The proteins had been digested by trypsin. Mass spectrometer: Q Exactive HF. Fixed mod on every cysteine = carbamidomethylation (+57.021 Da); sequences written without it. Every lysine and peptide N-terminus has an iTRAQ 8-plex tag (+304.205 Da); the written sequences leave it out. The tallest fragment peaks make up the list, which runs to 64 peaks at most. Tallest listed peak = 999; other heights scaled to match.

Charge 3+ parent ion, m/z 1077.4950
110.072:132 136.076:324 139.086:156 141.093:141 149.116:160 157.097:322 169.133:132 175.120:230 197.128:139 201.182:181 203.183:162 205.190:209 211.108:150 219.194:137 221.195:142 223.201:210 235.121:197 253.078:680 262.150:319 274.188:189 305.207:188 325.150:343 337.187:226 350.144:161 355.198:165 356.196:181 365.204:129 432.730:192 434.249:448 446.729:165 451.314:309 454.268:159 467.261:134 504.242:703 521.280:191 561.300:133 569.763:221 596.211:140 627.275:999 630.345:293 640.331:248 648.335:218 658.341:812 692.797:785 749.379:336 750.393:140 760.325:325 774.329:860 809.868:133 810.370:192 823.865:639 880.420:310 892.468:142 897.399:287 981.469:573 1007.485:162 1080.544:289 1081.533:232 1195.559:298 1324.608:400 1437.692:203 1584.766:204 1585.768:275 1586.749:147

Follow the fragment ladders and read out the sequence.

The precursor's neutral mass is 3229.463 Da, given m/z 1077.4950 and charge 3+.

The y series is read from the C-terminus and starts from water plus a proton (19.018):
y1 175.120: +156.102 = R
y2 262.150: +87.030 = S
y(n) 561.300: +299.150 = a gap (could be L/I + W, in either order)
y(n) 648.335: +87.035 = S
y(n) 749.379: +101.044 = T
y(n) 880.420: +131.041 = M
y(n) 981.469: +101.049 = T
y(n) 1080.544: +99.075 = V
y(n) 1195.559: +115.015 = D
y(n) 1324.608: +129.049 = E
y(n) 1437.692: +113.084 = L/I
y(n) 1584.766: +147.074 = F
Step from the last y ion to MH+: 1645.70 = an open gap

b series, read from the N-terminus, starting from a proton (1.007):
b1 434.249: +433.242 = E with the terminal +304.21
b2 521.280: +87.031 = S
b3 658.341: +137.061 = H
b5 892.468: +234.127 = a gap (could be H + P, in either order)
b6 1007.485: +115.017 = D

Across the two ladders, b 1007.485 to the complement of y 1584.766: 639.23 = an open gap

So far the sequence reads ESH(234.127 Da)D(639.23 Da)FLEDVTMTS(299.150 Da)SR, with masses in place of the unread parts. Mass does not tell L from I, so L stands for either.

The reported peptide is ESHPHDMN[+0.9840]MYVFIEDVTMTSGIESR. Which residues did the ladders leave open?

234.127: PH, 234.112 by calculation
639.23: MN[+0.9840]MYV, 639.240 by calculation
299.150: GIE, 299.148 by calculation
Peptide mass: 3229.467 Da (calculated).

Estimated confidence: high
Identified fragments:
H immonium	110.07
Y immonium	136.08
y1	175.12
int. HP	235.12
y2	262.15
int. PHD	350.14
b1	434.25
b5^2+	446.73
b6^2+	504.24
b2	521.28
y5	561.30
b7^2+	569.76
int. PHDMN[+0.9840]	596.21
b8^2+	627.28
a3	630.35
b3-H2O	640.33
y6	648.34
b3	658.34
b9^2+	692.80
y7	749.38
b10^2+	774.33
b11^2+	823.87
y8	880.42
b5	892.47
b12^2+	897.40
y9	981.47
b6	1007.49
y10	1080.54
y11	1195.56
y12	1324.61
y13	1437.69
y14	1584.77
y14 isotope	1585.77